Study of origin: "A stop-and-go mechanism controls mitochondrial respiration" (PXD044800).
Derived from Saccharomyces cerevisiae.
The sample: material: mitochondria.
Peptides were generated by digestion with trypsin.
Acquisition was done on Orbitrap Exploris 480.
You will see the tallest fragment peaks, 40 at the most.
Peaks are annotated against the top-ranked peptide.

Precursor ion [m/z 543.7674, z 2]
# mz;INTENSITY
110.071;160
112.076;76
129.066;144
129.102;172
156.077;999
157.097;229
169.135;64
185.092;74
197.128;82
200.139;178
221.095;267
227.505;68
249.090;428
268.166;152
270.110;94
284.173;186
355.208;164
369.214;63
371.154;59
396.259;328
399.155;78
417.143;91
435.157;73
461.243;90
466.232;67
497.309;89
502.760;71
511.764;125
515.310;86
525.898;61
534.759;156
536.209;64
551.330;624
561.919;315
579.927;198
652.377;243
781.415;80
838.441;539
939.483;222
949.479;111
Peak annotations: 110.071 = imm. H, 156.077 = y(1), 169.135 = int PV-CO, 185.092 = b(2)-CH4SO, 197.128 = int PV, 200.139 = int AK, 221.095 = a(2), 249.090 = b(2), 268.166 = int PVA, 284.173 = y(2), 355.208 = y(3), 369.214 = int TPVA, 371.154 = b(4)-CH4SO, 396.259 = int PVAK, 417.143 = b(4)-H2O, 435.157 = b(4), 461.243 = y(9)-H2O(2+), 466.232 = b(9)(2+), 511.764 = parent-CH4SO(2+), 534.759 = parent-H2O(2+), 551.330 = y(5), 652.377 = y(6), 781.415 = y(7), 838.441 = y(8), 939.483 = y(9)
ID: M[Oxidation]TGETPVAKH
Probability: 99%
Competing matches: none found
PTMs: oxidation on M1
Molecular formula: C45H75N13O16S
Calculated monoisotopic mass: 1085.5175 Da
Share of listed intensity explained: 75%
Bond coverage: 8 of 9